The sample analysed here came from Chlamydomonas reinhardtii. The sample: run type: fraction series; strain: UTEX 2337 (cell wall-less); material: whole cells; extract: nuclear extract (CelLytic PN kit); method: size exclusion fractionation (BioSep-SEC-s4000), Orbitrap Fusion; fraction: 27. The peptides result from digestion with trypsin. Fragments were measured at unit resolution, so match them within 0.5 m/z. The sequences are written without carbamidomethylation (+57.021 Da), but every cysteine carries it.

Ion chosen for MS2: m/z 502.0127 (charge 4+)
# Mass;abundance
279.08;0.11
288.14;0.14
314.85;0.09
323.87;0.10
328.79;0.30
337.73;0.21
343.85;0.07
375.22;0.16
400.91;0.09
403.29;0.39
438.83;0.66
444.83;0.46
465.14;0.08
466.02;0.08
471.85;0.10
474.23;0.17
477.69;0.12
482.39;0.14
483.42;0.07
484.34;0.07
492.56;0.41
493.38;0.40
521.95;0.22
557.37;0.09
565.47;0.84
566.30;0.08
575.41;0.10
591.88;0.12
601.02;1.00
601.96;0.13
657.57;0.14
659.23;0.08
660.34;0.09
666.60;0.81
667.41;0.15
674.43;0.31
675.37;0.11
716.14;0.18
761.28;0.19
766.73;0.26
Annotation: {"y2 +IR": 288.14, "y3 +S": 375.22, "y6(2+) +PDV": 343.85, "y9(2+) +LKD": 521.95, "y10(2+) +S": 565.47, "y11(2+) +A": 601.02, "y12(2+) +M": 666.60, "y12(3+)": 444.83, "y13(2+) +V": 716.14, "b5": 575.41, "b6 +V": 674.43, "b6(2+)": 337.73, "b8(2+) +MA": 438.83, "b9(2+) +S": 482.39, "b12(2+) +LKD": 660.34, "b3 or b7(2+)": 403.29, "y4 or b4": 474.23, "y14(2+) or b14(2+)": 766.73, "b6+i": 675.37}
Best candidate: HHQATVMASLKDPDVSIR, 99%
Theoretical neutral mass: 2004.0211 Da | Precursor mass error: +0.3 ppm | Protein: Clathrin adaptor alpha/beta/gamma-adaptin appendage Ig-like subdomain domain-containing protein (CHLRE_12g488850v5, A0A2K3D282) | Organism: Chlamydomonas reinhardtii | Observed mass: 2004.022 Da | Order not shown by the fragments: H1-T5, L10-D12, P13-V15, I17-R18